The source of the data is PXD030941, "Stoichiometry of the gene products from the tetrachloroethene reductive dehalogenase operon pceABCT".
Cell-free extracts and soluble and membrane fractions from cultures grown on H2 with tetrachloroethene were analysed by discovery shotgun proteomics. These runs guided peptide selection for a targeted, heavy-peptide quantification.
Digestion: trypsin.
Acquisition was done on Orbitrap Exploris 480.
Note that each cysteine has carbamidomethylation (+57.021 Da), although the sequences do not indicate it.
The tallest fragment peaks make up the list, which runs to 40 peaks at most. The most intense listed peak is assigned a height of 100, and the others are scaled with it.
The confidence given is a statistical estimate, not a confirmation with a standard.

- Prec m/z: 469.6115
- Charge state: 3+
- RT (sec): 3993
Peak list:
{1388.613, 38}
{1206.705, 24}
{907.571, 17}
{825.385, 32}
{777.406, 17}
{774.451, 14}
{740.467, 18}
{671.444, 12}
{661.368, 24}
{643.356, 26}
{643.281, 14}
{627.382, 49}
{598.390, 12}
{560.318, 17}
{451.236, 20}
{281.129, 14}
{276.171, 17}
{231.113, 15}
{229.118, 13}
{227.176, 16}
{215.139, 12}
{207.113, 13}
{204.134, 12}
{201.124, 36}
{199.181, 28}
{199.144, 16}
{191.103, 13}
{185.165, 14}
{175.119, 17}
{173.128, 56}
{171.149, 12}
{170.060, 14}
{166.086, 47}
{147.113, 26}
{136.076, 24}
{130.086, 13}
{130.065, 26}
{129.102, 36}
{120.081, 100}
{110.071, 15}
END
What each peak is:
| m/z | ion |
|---|---|
| 147.113 | y1 |
| 204.134 | y2 |
| 671.444 | y6 |
| 907.571 | y8 |
| 1206.705 | y11 |
| 201.124 | b2 |
| 129.102 | y1-H2O |
| 130.086 | y1-NH3 |
| 173.128 | a2 |
| 110.071 | immonium H |
First choice: SIPAMHVIQLLGK, 90%
PTMs: none
Chemical formula: C64H111N17O16S
Calculated mass: 1405.8115 Da
Intensity explained: 26%
Bond coverage: 5 of 12
Neutral mass: 1405.813 Da